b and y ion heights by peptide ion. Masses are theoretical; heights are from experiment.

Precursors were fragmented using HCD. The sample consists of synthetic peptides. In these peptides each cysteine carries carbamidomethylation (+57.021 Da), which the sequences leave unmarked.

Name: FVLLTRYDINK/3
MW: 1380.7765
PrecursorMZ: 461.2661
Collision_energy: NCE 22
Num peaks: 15
147.113 1 y1
247.144 12 b2
261.156 1 y2
360.228 1 b3
365.734 1 b6 2+
374.240 2 y3
404.719 1 y6 2+
455.243 3 y7 2+
489.267 1 y4
511.785 12 y8 2+
568.327 100 y9 2+
617.861 13 y10 2+
652.330 1 y5
909.479 1 y7
1008.551 1 b8

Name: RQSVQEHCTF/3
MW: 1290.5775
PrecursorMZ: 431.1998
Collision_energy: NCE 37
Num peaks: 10
166.086 60 y1
285.167 54 b2
300.167 4 b5 2+
372.199 100 b3
433.217 33 b7 2+
471.267 40 b4
513.233 5 b8 2+
599.326 29 b5
728.369 83 b6
865.427 15 b7

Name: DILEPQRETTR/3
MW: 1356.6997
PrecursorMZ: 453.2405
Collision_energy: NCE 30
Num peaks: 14
175.119 2 y1
229.118 7 b2
276.167 1 y2
331.683 1 y5 2+
342.202 1 b3
377.214 1 y3
395.712 1 y6 2+
444.238 34 y7 2+
506.257 1 y4
508.760 17 y8 2+
565.302 100 y9 2+
621.844 1 y10 2+
662.358 1 y5
887.469 1 y7

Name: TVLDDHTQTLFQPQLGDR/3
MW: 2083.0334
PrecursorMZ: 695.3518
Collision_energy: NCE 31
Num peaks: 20
175.119 11 y1
201.123 17 b2
343.185 19 y6 2+
347.167 8 y3
460.251 10 y4
506.241 2 b9 2+
588.310 5 y5
681.320 2 b6
685.363 100 y6
782.368 2 b7
813.421 12 y7
910.427 6 b8
942.466 10 y16 2+
960.490 17 y8
1011.474 13 b9
1073.574 4 y9
1124.558 9 b10
1174.621 2 y10
1271.627 6 b11
1403.728 1 y12

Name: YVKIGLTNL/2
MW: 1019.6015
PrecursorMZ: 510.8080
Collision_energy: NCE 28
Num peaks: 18
132.102 13 y1
246.145 19 y2
263.139 27 b2
337.715 1 b6 2+
347.193 8 y3
388.239 2 b7 2+
391.234 4 b3
445.261 4 b8 2+
460.277 1 y4
504.318 9 b4
517.298 2 y5
561.340 4 b5
630.382 7 y6
674.424 12 b6
758.477 100 y7
775.471 16 b7
857.545 15 y8
889.514 16 b8

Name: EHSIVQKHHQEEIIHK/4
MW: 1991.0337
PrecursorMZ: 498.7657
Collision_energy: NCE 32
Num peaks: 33
147.113 83 y1
267.109 100 b2
284.172 94 y2
354.141 25 b3
366.193 8 b9 3+
390.872 7 y9 3+
397.256 50 y3
408.879 9 b10 3+
448.745 6 y7 2+
451.893 7 b11 3+
467.225 35 b4
476.257 6 y11 3+
480.257 6 b8 2+
509.279 24 y12 3+
510.340 41 y4
517.275 71 y8 2+
566.293 18 b5
575.985 65 y14 3+
585.804 78 y9 2+
615.983 57 b15 3+
639.382 43 y5
649.852 50 y10 2+
677.337 18 b11 2+
713.881 31 y11 2+
741.858 36 b12 2+
763.415 58 y12 2+
768.425 45 y6
798.400 27 b13 2+
854.942 17 b14 2+
896.484 9 y7
923.471 9 b15 2+
1033.542 17 y8
1170.601 7 y9

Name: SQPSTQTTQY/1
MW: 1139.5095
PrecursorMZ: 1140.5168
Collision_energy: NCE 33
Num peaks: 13
216.098 35 b2
310.140 11 y2
313.151 25 b3
400.183 8 b4
411.187 8 y3
501.230 11 b5
512.235 6 y4
629.289 15 b6
640.294 10 y5
730.337 9 b7
831.384 6 b8
925.426 100 y8
959.443 3 b9

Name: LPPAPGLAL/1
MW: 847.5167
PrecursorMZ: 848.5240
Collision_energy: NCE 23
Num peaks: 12
211.144 6 b2
308.197 3 b3
316.223 1 y3
379.234 13 b4
470.297 100 y5
476.287 2 b5
533.308 4 b6
541.334 1 y6
638.387 36 y7
646.392 29 b7
717.429 32 b8
735.440 46 y8

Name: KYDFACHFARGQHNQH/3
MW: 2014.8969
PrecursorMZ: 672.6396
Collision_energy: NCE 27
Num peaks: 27
156.077 84 y1
284.135 6 y2
292.166 12 b2
398.178 13 y3
407.193 16 b3
474.231 2 y8 2+
535.232 7 b8 2+
535.237 7 y4
547.766 6 y9 2+
554.261 4 b4
616.295 9 y10 2+
625.298 3 b5
648.801 2 b10 2+
663.296 3 y5
696.310 17 y11 2+
720.317 3 y6
731.829 27 y12 2+
741.341 8 b12 2+
785.329 12 b6
805.363 47 y13 2+
809.870 13 b13 2+
862.877 92 y14 2+
866.892 35 b14 2+
930.921 65 b15 2+
944.408 100 y15 2+
947.455 4 y8
1094.524 2 y9

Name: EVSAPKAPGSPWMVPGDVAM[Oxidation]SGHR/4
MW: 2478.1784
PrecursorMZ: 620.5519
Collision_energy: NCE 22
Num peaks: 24
229.118 11 b2
348.163 2 y10 3+
387.187 3 b4
387.190 3 y7 2+
456.231 2 y4
462.743 3 b10 2+
511.269 4 b11 2+
519.243 100 y14 3+
521.740 62 y10 2+
548.254 3 y15 3+
571.275 23 y11 2+
599.612 5 y17 3+
603.267 3 y5
604.309 7 b12 2+
636.795 27 y12 2+
669.829 3 b13 2+
674.304 4 y6
698.340 23 y20 3+
719.363 3 b14 2+
729.834 12 y13 2+
751.030 27 y22 3+
778.361 14 y14 2+
924.479 12 b10
1042.474 8 y10

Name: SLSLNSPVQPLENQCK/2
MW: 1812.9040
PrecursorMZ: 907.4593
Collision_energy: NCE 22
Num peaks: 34
147.113 4 y1
201.123 6 b2
288.155 10 b3
307.143 9 y2
401.239 5 b4
435.202 6 y3
515.282 13 b5
549.245 22 y4
602.314 25 b6
606.806 10 y10 2+
650.322 8 y11 2+
678.288 12 y5
699.367 2 b7
707.343 9 y12 2+
763.885 15 y13 2+
791.372 2 y6
798.436 14 b8
807.401 32 y14 2+
863.943 1 y15 2+
888.424 100 y7
926.494 28 b9
1016.483 24 y8
1023.547 1 b10
1115.551 4 y9
1136.631 3 b11
1212.604 68 y10
1265.674 5 b12
1299.636 27 y11
1379.717 2 b13
1413.679 19 y12
1507.775 2 b14
1526.763 1 y13
1613.795 2 y14
1667.806 2 b15

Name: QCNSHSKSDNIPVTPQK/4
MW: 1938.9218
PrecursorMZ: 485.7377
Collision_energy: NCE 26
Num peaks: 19
147.113 1 y1
186.616 1 y3 2+
237.140 1 y4 2+
275.171 1 y2
289.096 2 b2
335.200 54 y6 2+
372.224 23 y3
386.825 2 b10 3+
424.519 3 b11 3+
456.870 2 b12 3+
465.198 1 b8 2+
473.272 19 y4
522.712 3 b9 2+
572.340 12 y5
579.733 29 b10 2+
636.275 12 b11 2+
657.357 1 y12 2+
669.393 100 y6
714.262 2 b6

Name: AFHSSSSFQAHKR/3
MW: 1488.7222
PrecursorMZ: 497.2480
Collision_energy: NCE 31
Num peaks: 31
175.119 27 y1
219.113 6 b2
220.640 10 y3 2+
256.159 7 y4 2+
303.214 13 y2
320.188 3 y5 2+
356.172 27 b3
393.722 7 y6 2+
426.188 3 b8 2+
437.238 7 y7 2+
440.273 28 y3
443.204 6 b4
480.754 13 y8 2+
490.217 2 b9 2+
511.310 48 y4
524.270 31 y9 2+
530.236 2 b5
567.786 100 y10 2+
617.268 3 b6
636.316 47 y11 2+
639.369 24 y5
658.313 4 b12 2+
704.300 10 b7
709.850 2 y12 2+
786.437 6 y6
851.368 5 b8
873.469 6 y7
960.501 7 y8
1047.533 5 y9
1050.464 2 b10
1134.565 5 y10